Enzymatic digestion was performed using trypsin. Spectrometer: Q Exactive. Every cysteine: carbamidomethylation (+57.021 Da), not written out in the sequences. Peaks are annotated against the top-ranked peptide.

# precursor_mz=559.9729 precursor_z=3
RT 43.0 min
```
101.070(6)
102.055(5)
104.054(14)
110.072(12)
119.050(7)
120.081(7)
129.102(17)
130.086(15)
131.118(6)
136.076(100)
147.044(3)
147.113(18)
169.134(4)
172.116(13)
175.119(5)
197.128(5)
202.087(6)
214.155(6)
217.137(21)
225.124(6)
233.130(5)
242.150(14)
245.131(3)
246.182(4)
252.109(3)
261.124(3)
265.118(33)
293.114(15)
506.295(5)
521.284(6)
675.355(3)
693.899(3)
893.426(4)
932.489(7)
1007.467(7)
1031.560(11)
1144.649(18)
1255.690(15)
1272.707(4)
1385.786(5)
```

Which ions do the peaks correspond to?
147.113 y1; 246.182 y2; 521.284 y5; 932.489 y9; 1031.560 y10; 1144.649 y11; 1272.707 y12; 1385.786 y13; 293.114 b2; 129.102 y1-H2O; 130.086 y1-NH3; 1255.690 y12-NH3; 265.118 a2; 214.155 internal-LQ-CO; 242.150 internal-LQ; 101.070 imm. Q; 102.055 imm. E; 104.054 imm. M; 136.076 imm. Y

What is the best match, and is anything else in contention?
YELQLVSRPAGMSVK
Posterior probability: 0.99
Runners-up: none found